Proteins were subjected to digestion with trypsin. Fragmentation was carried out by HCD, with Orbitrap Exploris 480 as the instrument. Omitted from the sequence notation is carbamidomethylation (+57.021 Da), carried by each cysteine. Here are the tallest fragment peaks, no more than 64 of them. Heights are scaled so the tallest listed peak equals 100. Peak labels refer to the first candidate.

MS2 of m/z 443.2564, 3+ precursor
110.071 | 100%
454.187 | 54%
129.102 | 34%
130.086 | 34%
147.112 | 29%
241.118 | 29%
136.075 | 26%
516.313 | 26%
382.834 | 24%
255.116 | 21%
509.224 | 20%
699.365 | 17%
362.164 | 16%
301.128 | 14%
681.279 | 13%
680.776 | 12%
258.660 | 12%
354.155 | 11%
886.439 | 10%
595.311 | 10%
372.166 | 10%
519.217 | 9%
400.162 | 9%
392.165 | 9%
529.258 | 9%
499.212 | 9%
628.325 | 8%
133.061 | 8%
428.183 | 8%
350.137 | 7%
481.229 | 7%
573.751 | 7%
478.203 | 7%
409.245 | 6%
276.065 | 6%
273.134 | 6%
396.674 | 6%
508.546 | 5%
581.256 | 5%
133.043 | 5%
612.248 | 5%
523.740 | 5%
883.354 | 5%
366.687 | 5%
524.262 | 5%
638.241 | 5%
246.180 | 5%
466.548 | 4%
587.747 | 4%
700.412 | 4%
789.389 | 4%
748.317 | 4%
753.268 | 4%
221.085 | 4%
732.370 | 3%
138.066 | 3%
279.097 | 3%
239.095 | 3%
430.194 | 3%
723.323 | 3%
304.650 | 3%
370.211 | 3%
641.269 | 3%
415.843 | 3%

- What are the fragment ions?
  {"y1": 147.112, "y5": 516.313, "y5++": 258.660, "b4": 430.194, "b5": 529.258, "b6": 628.325, "b7": 699.365, "y1-H2O": 129.102, "y1-NH3": 130.086}

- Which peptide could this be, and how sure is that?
  KGDEVVALPSGKK
Probability correct: 0.99

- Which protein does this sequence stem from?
  Sulfate adenylyltransferase subunit 1 (cysN, A0A412Y9H0, Bacteroides intestinalis), residues 267 to 279.